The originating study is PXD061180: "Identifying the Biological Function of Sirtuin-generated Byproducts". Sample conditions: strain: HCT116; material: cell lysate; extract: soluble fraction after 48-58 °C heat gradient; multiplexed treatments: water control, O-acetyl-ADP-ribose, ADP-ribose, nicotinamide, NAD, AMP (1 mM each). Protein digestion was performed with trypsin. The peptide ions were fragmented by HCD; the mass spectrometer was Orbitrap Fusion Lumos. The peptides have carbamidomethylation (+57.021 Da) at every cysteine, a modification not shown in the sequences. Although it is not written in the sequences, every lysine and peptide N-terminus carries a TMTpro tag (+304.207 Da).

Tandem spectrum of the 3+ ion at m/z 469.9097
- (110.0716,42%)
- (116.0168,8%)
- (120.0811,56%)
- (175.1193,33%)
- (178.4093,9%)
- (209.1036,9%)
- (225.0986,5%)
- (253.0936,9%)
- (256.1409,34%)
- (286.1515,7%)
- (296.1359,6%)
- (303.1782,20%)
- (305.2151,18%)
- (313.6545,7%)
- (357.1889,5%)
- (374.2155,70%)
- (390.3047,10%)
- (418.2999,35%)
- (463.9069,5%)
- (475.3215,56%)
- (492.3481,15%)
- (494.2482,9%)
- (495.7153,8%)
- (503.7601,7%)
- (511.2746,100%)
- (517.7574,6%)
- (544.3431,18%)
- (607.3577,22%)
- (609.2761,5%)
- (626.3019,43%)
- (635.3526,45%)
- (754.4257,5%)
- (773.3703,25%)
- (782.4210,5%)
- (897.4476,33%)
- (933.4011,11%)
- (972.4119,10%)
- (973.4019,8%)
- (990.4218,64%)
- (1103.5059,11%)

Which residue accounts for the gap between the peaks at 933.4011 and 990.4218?
It works out to 57.0207, which fits glycine (G) (residue mass 57.0215).

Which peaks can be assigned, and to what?
y1 +R: 175.1193
y2 +Q: 303.1782
y3 +A: 374.2155
y4 +H: 511.2746
y4^2: 256.1409
y5 +D: 626.3019
y5^2: 313.6545
y6 +F: 773.3703
y7 +C: 933.4011
y8 +G: 990.4218
y8^2: 495.7153
b1 +L: 418.2999
b2 +G: 475.3215
b3 +C: 635.3526
b4 +F: 782.4210
b5 +D: 897.4476
b6^2 +H: 517.7574
y2-NH3: 286.1515
y3-NH3: 357.1889
y4-NH3: 494.2482
y5-NH3: 609.2761
y8-H2O: 972.4119
y8-NH3: 973.4019
a1: 390.3047
a3: 607.3577
a4: 754.4257
precursor-H2O^3: 463.9069
internal HA: 209.1036
internal DH-CO: 225.0986
internal DH: 253.0936
Imm-H: 110.0716
Imm-F: 120.0811
whole tag: 305.2151

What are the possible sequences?
#1 LGCFDHAQR (confidence 99%)

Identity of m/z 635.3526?
The m/z 635.3526 peak is b3, meaning the first 3 residues (LGC), charge 1+.

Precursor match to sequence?
The error is +1.6 ppm, given a calculated m/z of 469.9089.

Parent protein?
(E3-independent) E2 ubiquitin-conjugating enzyme (UBE2O, Q9C0C9), residues 339 to 347.

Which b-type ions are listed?
b1, b2, b3, b4, b5 and b6.